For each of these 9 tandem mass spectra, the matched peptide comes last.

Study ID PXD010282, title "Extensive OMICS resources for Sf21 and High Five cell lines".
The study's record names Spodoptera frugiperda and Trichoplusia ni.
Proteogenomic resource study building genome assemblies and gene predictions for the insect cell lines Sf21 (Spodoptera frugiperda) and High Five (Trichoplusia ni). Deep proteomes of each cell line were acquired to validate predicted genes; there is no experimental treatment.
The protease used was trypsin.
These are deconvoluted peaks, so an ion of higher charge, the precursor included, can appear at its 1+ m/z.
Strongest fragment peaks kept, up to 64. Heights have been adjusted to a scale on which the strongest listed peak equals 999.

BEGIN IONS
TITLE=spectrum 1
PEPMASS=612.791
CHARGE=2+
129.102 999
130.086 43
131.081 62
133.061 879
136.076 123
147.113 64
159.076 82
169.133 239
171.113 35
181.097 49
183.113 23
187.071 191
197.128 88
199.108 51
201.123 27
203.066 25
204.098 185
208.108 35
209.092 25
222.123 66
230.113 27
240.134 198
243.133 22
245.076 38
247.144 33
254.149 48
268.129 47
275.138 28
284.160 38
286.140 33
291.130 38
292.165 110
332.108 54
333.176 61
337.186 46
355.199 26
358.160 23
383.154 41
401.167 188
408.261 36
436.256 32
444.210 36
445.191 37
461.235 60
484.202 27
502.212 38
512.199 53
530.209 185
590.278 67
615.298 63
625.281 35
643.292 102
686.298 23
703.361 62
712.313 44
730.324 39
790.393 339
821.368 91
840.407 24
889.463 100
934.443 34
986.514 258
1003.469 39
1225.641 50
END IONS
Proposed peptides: {"YKPTSDELSAN": "very strong"}
Mods: none; Formula: C52H81N13O21; Calculated monoisotopic mass: 1223.5670 Da; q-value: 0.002; Specificity: one end was not made by the enzyme
Fragment ions:
y1	133.061
Y immonium	136.076
y2-NH3	187.071
y2	204.098
int PTS-H2O	268.129
b2-NH3	275.138
int PTS	286.140
y3	291.130
b2	292.165
int SDE	332.108
int DEL	358.160
int PTSD	401.167
int SDEL	445.191
int PTSDE	530.209
int PTSDEL	643.292
b7	821.368
b8	934.443
b9-H2O	1003.469

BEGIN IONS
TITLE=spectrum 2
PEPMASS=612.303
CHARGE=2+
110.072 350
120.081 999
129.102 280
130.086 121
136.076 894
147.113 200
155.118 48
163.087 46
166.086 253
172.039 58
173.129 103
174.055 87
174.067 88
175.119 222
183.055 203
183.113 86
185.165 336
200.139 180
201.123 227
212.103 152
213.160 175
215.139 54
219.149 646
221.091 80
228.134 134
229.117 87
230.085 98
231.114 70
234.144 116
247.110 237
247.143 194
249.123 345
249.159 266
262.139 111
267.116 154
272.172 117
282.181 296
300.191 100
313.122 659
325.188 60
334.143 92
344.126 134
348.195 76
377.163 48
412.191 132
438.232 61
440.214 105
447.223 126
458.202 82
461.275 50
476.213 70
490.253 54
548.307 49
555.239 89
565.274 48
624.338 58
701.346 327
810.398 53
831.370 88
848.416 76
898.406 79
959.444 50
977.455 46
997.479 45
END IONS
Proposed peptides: {"FVEFPNLDDK": "strong"}
Mods: none; Formula: C57H82N12O18; Calculated monoisotopic mass: 1222.5870 Da; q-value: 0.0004; Specificity: one end was not made by the enzyme
Fragment ions:
F immonium	120.081
y1-H2O	129.102
y1-NH3	130.086
y1	147.113
a2	219.149
b2	247.143
y2	262.139
int PNL	325.188
a3	348.195
y3	377.163
int PNLD	440.214
y4	490.253
int PNLDD	555.239
y6	701.346
y7	848.416
y8-H2O	959.444
y8	977.455

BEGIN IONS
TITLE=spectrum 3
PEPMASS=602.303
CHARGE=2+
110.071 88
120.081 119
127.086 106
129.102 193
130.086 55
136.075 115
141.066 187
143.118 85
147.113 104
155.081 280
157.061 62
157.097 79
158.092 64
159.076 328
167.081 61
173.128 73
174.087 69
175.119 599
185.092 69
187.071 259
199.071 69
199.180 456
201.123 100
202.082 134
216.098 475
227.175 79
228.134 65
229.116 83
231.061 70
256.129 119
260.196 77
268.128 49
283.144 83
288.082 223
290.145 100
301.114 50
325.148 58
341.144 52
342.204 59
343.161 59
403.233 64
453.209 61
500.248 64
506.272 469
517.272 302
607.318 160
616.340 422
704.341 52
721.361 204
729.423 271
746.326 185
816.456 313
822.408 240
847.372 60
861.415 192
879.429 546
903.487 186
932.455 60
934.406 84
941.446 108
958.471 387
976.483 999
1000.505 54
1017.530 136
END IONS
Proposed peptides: {"GENSSLVNLDR": "very strong"}
Mods: none; Formula: C48H82N16O20; Calculated monoisotopic mass: 1202.5891 Da; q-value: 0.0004; Specificity: one end was not made by the enzyme
Fragment ions:
y1-NH3	158.092
a2	159.076
y1	175.119
b2	187.071
y2	290.145
b3	301.114
int NLD	343.161
y3	403.233
y4-NH3	500.248
y4	517.272
y5	616.340
y6	729.423
y7	816.456
y8	903.487
y9-NH3	1000.505
y9	1017.530

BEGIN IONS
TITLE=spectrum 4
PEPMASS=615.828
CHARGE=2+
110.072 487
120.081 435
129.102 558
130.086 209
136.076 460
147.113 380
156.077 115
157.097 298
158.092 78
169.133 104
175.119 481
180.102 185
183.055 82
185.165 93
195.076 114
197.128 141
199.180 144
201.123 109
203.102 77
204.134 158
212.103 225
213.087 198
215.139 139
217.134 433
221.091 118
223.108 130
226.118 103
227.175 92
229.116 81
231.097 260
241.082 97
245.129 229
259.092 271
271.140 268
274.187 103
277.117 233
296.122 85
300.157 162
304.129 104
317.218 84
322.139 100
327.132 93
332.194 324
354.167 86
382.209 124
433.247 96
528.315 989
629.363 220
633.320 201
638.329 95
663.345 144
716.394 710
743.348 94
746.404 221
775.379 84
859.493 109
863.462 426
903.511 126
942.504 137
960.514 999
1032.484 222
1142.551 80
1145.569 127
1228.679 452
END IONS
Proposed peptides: {"VGNPFSTPVGQK": "very strong"}
Mods: none; Formula: C55H87N15O17; Calculated monoisotopic mass: 1229.6404 Da; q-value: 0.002; Specificity: one end was not made by the enzyme
Fragment ions:
F immonium	120.081
a2	129.102
y1-NH3	130.086
y1	147.113
b2	157.097
int PV-CO	169.133
int PV	197.128
int NP	212.103
int PF-CO	217.134
int PF	245.129
b3	271.140
y3	332.194
int PVGQ	382.209
y5	528.315
y6	629.363
y7	716.394
y8	863.462
y9-H2O	942.504
y9	960.514

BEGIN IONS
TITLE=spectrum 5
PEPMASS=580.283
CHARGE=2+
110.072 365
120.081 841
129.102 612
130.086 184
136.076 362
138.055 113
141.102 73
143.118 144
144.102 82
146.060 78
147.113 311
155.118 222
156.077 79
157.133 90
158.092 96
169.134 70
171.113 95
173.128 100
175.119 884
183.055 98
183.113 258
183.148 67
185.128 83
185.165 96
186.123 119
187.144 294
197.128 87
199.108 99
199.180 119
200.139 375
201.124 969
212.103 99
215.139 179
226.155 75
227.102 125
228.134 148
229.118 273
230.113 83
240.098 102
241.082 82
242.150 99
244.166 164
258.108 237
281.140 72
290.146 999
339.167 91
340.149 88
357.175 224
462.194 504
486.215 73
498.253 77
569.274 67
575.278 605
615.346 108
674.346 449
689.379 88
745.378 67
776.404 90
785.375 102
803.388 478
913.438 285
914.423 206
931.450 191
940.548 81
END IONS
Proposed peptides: {"N[Deamidated]LQEVLGDDR": "strong"}
Mods: deamidation on N1; Formula: C47H78N14O20; Calculated monoisotopic mass: 1158.5517 Da; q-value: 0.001; From protein: Tyrosine--tRNA ligase (LOC126913064, A0A2H1V1Y3); Location: 14-23; Taxon: Spodoptera frugiperda
Fragment ions:
int LG-CO	143.118
y1-NH3	158.092
int LG	171.113
y1	175.119
a2	201.124
b2	229.118
int QE-CO	230.113
int QE-H2O	240.098
int LQ	242.150
int QE	258.108
y2	290.146
b3-H2O	339.167
b3-NH3	340.149
b3	357.175
y4	462.194
b4	486.215
y5	575.278
y6	674.346
y7-H2O	785.375
y7	803.388
y8-H2O	913.438
y8-NH3	914.423
y8	931.450

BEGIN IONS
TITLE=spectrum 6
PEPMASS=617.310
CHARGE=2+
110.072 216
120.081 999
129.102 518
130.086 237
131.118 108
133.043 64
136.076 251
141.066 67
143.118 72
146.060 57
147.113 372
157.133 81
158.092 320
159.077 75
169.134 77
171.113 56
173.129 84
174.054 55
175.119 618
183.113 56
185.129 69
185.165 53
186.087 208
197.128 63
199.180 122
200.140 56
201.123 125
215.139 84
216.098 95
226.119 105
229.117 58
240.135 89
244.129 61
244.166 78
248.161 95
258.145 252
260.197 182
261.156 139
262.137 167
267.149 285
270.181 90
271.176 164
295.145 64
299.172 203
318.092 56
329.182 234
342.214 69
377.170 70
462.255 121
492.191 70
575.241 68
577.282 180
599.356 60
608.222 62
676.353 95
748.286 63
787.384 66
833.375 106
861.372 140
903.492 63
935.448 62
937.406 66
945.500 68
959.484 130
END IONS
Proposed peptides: {"NALMQVN[Deamidated]SDLK": "very strong"}
Mods: deamidation on N7; Formula: C51H88N14O19S; Calculated monoisotopic mass: 1232.6071 Da; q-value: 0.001
Fragment ions:
y1-H2O	129.102
y1-NH3	130.086
y1	147.113
a2	158.092
b2	186.087
y2	260.197
a3	271.176
b3	299.172
int N[Deamidated]SD	318.092
y4	462.255
y5	577.282
y6	676.353
y7-NH3	787.384
y8	935.448

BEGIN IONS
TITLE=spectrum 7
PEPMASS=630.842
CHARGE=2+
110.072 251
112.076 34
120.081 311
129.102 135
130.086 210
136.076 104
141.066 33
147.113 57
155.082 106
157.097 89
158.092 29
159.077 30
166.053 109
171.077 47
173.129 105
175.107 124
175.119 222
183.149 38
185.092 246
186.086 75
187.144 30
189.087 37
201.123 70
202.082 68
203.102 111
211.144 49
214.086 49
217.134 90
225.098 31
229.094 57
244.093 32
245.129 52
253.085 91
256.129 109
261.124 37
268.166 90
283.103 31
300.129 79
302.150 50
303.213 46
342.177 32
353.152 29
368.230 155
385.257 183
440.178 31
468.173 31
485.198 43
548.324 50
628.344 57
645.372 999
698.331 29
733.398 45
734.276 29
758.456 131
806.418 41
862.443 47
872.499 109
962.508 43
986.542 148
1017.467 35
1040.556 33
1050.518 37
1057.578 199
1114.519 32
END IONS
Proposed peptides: {"TTANNLPYPLR as its M+1 isotope": "very strong"}
Mods: none; Formula: C56H90N16O17; Calculated monoisotopic mass: 1258.6670 Da; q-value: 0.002
Fragment ions:
Y immonium	136.076
y1-NH3	158.092
a2	175.107
y1	175.119
int LP-CO	183.149
b2-H2O	185.092
int AN	186.086
b2	203.102
int LP	211.144
int NN	229.094
b3-H2O	256.129
int PY	261.124
int ANN	300.129
int NNL	342.177
y3-NH3	368.230
y3	385.257
b5-NH3	485.198
y4	548.324
y5-NH3	628.344
y5	645.372
y6	758.456
y7	872.499
y8	986.542
y9-NH3	1040.556
y9	1057.578

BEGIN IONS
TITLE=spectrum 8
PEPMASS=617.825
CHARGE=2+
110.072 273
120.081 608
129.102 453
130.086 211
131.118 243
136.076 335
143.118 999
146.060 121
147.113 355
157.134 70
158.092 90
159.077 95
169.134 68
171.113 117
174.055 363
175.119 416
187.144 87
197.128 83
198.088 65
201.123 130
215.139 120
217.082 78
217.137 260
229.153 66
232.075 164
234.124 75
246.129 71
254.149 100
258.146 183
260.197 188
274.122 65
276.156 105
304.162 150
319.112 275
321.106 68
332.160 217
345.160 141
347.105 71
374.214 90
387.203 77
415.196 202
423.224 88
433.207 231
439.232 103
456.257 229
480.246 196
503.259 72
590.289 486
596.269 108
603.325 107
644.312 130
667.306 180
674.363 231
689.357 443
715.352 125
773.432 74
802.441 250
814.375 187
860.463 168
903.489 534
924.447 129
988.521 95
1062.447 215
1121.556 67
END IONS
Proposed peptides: {"LW[Dioxidation]TLVSEQAR": "strong"}
Mods: dioxidation on W2; Formula: C54H87N15O18; Calculated monoisotopic mass: 1233.6354 Da; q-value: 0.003; From protein: Large ribosomal subunit protein uL15 (LOC118281682, Q962T8); Location: 78-87; Taxon: Spodoptera frugiperda
Fragment ions:
y1-NH3	158.092
y1	175.119
a2	304.162
b2	332.160
y3	374.214
b3-H2O	415.196
b3	433.207
y4	503.259
y5	590.289
y6	689.357
y7	802.441
y8	903.489
y9	1121.556

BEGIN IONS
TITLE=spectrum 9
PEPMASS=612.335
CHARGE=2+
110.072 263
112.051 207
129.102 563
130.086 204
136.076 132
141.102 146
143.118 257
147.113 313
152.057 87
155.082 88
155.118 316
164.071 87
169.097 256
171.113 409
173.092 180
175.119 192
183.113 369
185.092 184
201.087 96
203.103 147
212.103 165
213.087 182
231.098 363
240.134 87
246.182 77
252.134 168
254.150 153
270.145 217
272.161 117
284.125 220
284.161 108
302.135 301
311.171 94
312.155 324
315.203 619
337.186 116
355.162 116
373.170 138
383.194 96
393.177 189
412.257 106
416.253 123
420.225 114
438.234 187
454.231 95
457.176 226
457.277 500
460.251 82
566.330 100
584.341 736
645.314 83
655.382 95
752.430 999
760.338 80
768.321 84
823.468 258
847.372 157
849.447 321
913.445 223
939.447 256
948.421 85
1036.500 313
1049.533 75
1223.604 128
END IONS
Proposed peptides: {"VATEAPAPATPAK": "very strong"}
Mods: none; Formula: C54H90N14O18; Calculated monoisotopic mass: 1222.6558 Da; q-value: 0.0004; Specificity: one end was not made by the enzyme
Fragment ions:
y1-H2O	129.102
y1-NH3	130.086
a2	143.118
y1	147.113
b2	171.113
int APA	240.134
int PAT-H2O	252.134
b3-H2O	254.150
int PAT	270.145
b3	272.161
int ATE-H2O	284.125
y6-NH3 2+	284.161
int ATE	302.135
y3	315.203
int APAP	337.186
int ATEA	373.170
b4-H2O	383.194
y4	416.253
int PAPAT	438.234
b5-H2O	454.231
y6-H2O	566.330
y6	584.341
y7	655.382
y8	752.430
y9	823.468